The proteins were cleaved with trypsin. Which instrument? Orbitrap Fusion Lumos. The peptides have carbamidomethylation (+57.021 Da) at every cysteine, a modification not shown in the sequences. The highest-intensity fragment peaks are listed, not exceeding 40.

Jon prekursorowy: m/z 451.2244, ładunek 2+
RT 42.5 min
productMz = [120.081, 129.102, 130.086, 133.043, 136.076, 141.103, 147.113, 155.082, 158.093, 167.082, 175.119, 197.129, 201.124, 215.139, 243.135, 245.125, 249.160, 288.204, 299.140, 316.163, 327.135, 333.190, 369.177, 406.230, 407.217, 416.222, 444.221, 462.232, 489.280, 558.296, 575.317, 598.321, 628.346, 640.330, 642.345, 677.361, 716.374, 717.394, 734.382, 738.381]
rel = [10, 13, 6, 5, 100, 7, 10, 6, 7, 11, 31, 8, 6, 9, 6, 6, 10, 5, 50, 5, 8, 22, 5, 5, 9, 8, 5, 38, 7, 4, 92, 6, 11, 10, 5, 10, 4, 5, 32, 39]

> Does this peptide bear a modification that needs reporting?
No, none.

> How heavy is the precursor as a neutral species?
Mass (neutral) 900.434 Da, computed as (m/z − 1.00728) × 2.

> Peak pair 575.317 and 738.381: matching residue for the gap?
The distance between the peaks is 163.064, which fits the residue mass of tyrosine (Y), 163.063.

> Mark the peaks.
136.076 Y immonium
575.317 y_5
299.140 a_2
738.381 y_6
462.232 y_4
175.119 y_1
333.190 y_3
215.139 int IE-CO
327.135 b_2
158.093 y_1-NH3
245.125 y_2-NH3
243.135 int IE
316.163 y_3-NH3
444.221 y_4-H2O
558.296 y_5-NH3

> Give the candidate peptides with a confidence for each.
YYIEASR - confident, 99%

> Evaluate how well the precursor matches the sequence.
m/z calculated: 451.2243. Resulting error: +0.1 ppm.

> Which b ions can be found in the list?
b2.